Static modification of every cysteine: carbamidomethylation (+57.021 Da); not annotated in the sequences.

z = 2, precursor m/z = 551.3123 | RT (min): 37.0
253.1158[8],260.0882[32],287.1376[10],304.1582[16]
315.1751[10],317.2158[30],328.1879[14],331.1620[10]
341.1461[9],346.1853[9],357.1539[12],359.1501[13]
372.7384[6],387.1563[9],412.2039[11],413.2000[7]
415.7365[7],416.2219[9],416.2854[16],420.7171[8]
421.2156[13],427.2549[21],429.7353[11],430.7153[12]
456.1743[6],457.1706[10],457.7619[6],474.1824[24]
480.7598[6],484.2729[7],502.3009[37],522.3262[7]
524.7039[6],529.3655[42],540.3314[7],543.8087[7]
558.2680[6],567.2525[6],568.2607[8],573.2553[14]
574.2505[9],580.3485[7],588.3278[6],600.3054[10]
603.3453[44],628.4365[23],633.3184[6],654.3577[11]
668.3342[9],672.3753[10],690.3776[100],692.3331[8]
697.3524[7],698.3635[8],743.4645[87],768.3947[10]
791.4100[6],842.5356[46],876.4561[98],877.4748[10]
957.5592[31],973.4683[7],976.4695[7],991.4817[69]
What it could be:
1. SGDVDVLVLGK, near certain
Formula: C48H84N12O17; Monoisotopic mass: 1100.6077 Da; Precursor mass error: +2.1 ppm; Explained intensity: 38%; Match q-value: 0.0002; Taxon: Caulobacter vibrioides; Observed mass: 1100.610 Da; Termini: one end was not made by the enzyme; Residues whose order the peaks leave open: S1-G2, L9-K11
Peaks accounted for:
* 260.0882 = b3
* 317.2158 = y3
* 328.1879 = DVL internal
* 331.1620 = a4
* 341.1461 = b4-H2O
* 359.1501 = b4
* 416.2854 = y4
* 427.2549 = VDVL internal
* 456.1743 = b5-H2O
* 474.1824 = b5
* 529.3655 = y5
* 573.2553 = b6
* 628.4365 = y6
* 668.3342 = b7-H2O
* 743.4645 = y7
* 842.5356 = y8
* 957.5592 = y9

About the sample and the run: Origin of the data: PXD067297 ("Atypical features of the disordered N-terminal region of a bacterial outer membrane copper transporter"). The biological source of the sample is Caulobacter vibrioides NA1000. Recorded for this sample: strain: NA1000; medium: PYE. The protein sample was treated with trypsin for digestion. Spectra from timsTOF Pro.